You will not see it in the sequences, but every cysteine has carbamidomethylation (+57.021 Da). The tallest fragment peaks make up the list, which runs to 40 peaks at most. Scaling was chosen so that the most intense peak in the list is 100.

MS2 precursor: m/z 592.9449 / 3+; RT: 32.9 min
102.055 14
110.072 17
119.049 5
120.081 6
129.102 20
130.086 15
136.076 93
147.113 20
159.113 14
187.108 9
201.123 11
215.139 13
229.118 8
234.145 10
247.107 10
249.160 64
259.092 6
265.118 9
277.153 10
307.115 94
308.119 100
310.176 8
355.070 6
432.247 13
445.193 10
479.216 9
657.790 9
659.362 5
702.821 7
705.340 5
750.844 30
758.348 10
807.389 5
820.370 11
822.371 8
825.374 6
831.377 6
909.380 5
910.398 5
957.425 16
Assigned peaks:
m/z 102.055: immonium E
m/z 110.072: immonium H
m/z 129.102: y1-H2O+
m/z 130.086: y1-NH3+
m/z 136.076: immonium Y
m/z 147.113: y1+
m/z 159.113: SV-CO internal
m/z 187.108: SV internal
m/z 201.123: IS internal
m/z 229.118: VE internal
m/z 234.145: y2+
m/z 249.160: a2+
m/z 259.092: EE internal
m/z 277.153: b2+
m/z 432.247: y4+
m/z 445.193: SVEE internal
m/z 479.216: y9++
m/z 657.790: y12++
m/z 705.340: y7+
m/z 750.844: y14++
m/z 807.389: y15++
m/z 820.370: y8+
m/z 957.425: y9+
Suggested sequence: YISVEEVHDDGTPTSK
Conf.: 0.90
Other possibilities: nothing close
PTMs: none | Precursor mass error: -4.8 ppm | Bond coverage: 9 of 15 | Source protein: 26S proteasome non-ATPase regulatory subunit 7 (PSMD7, P51665) | Position in protein: 138-153 | Species: Homo sapiens | Order not fixed by the main ion series: S3-V4, E5-V7, D10-T12, P13-T14

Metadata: Organism of origin: Homo sapiens. Conditions of this sample: method: Q Exactive, LC-MS/MS. MS/MS fragmentation: HCD.